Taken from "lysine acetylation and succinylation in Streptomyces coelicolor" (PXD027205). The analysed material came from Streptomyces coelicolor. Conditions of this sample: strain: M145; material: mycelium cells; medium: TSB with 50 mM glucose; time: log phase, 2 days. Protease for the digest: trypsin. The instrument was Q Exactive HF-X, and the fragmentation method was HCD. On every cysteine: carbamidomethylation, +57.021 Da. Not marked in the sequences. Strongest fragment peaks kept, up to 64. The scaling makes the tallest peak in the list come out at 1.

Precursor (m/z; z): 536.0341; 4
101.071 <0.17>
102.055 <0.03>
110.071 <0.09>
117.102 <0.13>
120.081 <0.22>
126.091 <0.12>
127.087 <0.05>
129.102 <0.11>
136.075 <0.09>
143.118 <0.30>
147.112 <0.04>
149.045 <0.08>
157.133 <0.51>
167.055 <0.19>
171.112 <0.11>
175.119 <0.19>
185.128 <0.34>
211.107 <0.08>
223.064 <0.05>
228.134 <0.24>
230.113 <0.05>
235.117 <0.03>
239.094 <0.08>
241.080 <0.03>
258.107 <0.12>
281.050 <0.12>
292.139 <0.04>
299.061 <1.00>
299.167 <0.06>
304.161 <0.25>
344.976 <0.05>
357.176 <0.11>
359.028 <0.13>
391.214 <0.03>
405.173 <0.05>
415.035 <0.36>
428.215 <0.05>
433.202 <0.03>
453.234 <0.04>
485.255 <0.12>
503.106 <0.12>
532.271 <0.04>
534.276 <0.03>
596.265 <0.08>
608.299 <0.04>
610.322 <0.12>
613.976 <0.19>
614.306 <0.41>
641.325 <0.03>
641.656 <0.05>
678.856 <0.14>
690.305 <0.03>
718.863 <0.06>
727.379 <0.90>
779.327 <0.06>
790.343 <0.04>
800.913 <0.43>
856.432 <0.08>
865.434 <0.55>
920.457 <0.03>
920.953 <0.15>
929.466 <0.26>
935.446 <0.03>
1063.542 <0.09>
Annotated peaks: 175.12 is y1 +R; 304.16 is y2 +E; 433.20 is y3 +E; 596.27 is y4 +Y; 1063.54 is y8; 532.27 is y8(2+); 610.32 is y9(2+) +R; 678.86 is y10(2+) +H; 727.38 is y11(2+) +P; 485.26 is y11(3+); 800.91 is y12(2+) +F; 534.28 is y12(3+); 865.43 is y13(2+) +E; 929.47 is y14(2+) +Q; 185.13 is b2 +LA; 718.86 is y11-17(2+); 856.43 is y13-18(2+); 920.46 is y14-18(2+); 920.95 is y14-17(2+); 157.13 is a2; 171.11 is int(AV); 228.13 is int(VQ); 230.11 is int(QE-28); 235.12 is int(PH); 258.11 is int(QE); 357.18 is int(VQE); 405.17 is int(QEF); 428.22 is int(AVQE); 101.07 is imm Q; 102.06 is imm E; 110.07 is imm H; 120.08 is imm F; 126.09 is imm K(ac)-17; 136.08 is imm Y; 143.12 is imm K(ac)
Suggested sequence: LAVQEFPHRPK[Acetyl]TVYEER [very high, 99%]
Mods: acetylation on K11
Chemical formula: C97H149N27O28
Calculated mass: 2140.1065 Da
Cleavages seen: 12 of 16
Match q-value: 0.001
Source protein: Histidine phosphatase family protein (SCO1809, Q9S280)
Protein positions: 68-84
Neutral mass: 2140.107 Da
Residues the ladder does not order: L1-A2, P10-V13